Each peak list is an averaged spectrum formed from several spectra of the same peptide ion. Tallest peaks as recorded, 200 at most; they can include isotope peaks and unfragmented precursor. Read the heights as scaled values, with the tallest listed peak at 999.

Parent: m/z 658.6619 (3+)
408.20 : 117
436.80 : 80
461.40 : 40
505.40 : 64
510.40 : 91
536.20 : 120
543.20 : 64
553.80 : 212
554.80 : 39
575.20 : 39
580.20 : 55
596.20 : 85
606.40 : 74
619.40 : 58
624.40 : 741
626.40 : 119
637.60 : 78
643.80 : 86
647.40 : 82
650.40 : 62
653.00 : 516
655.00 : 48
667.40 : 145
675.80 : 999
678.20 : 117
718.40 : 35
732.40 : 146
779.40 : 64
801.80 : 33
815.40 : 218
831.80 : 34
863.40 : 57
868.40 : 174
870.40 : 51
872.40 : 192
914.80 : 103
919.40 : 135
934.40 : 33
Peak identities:
505.40  y5
619.40  y6 +N
718.40  y7 +V
815.40  y8 +P
408.20  y8++
872.40  y9 +G
436.80  y9++
510.40  y10++ +M(ox)
553.80  y11++ +S
675.80  y13++ +PF
732.40  y14++ +I
863.40  y16++ +YV
624.40  b5
868.40  b7 +PF
580.20  b10++ +SM(ox)G
678.20  b12++ +PV
914.80  b17++
606.40  b5-H2O
596.20  a5
653.00  p-H2O+++
Potential peptides: {"TM(ox)YVIPFSM(ox)GPVNSSLAK": "99%"}
Modified residues: oxidation on M2 and oxidation on M9
Chemical formula: C88H140N20O27S2
Theoretical neutral mass: 1972.9638 Da
Bonds covered: 11 of 17
Residues the ladder does not order: T1-M2, Y3-V4, P6-F7, S14-A17

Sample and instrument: The sample comes from Danio rerio. The data were collected using CID fragmentation. Fragment tolerance: 0.5 m/z.